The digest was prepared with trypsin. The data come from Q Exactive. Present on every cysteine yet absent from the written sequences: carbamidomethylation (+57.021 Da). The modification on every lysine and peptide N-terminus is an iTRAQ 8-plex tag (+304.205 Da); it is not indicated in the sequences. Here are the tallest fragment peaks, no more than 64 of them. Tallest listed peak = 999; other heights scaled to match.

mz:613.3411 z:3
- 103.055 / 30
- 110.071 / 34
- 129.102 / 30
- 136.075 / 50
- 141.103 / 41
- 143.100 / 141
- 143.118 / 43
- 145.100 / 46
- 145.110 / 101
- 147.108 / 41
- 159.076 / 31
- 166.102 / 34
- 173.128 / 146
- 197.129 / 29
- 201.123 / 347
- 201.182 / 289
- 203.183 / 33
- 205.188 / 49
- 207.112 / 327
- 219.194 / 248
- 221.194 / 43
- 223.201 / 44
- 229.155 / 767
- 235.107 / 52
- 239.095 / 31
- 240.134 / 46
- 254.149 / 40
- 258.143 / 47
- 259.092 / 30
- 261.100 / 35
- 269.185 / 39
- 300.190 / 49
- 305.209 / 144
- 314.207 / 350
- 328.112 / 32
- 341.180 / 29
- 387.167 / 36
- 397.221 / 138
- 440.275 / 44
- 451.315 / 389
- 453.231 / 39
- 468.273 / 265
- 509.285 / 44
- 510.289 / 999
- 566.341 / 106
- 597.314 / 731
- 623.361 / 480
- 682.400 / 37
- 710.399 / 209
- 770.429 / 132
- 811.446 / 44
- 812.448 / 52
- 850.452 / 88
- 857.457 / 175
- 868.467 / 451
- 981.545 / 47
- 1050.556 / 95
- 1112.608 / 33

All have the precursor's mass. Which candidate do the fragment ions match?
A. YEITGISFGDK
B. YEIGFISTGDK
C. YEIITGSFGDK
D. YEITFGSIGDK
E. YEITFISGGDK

Answer: A
Match counts for b and y ions: 11 for A, 7 for B, 9 for C, 7 for D and 7 for E.

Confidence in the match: 99%
Fragment assignments:
597.314 b2
623.361 y3
868.467 b5
451.315 y1
468.273 b1
710.399 b3
857.457 y5
305.209 whole tag
770.429 y4
566.341 y2
850.452 b5-H2O
136.075 Y immonium
981.545 b6
258.143 internal-GIS
240.134 internal-GIS-H2O
440.275 a1
811.446 b4
682.400 a3